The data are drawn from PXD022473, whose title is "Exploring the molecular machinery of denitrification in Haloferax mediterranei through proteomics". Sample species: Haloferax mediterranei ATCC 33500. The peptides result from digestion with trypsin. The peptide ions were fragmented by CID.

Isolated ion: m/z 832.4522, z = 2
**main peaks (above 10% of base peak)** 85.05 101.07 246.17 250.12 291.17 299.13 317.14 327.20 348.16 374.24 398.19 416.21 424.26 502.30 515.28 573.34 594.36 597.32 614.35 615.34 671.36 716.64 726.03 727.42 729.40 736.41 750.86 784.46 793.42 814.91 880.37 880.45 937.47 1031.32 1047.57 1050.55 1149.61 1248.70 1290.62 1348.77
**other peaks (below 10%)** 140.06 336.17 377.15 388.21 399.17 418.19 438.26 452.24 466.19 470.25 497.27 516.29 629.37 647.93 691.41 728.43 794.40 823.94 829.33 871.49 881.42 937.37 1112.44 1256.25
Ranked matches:
1) STQVVVLGSGYAGAGAVK, 99%
Monoisotopic mass: 1662.8941 Da | Mass error: -2.5 ppm | Matched intensity: 52% | Bonds covered: 10 of 17
Annotated peaks:
Q immonium 101.07
b3-H2O+ 299.13
b3+ 317.14
y4+ 374.24
b4+ 416.21
b5-H2O+ 497.27
y6+ 502.30
b5+ 515.28
y7+ 573.34
b6-NH3+ 597.32
b6+ 614.35
b7+ 727.42
y16-H2O++ 729.40
b8+ 784.46
y9+ 793.42
prec-NH3++ 823.94
b9+ 871.49
y10+ 880.45
y11+ 937.47
y12+ 1050.55
y13+ 1149.61
y14+ 1248.70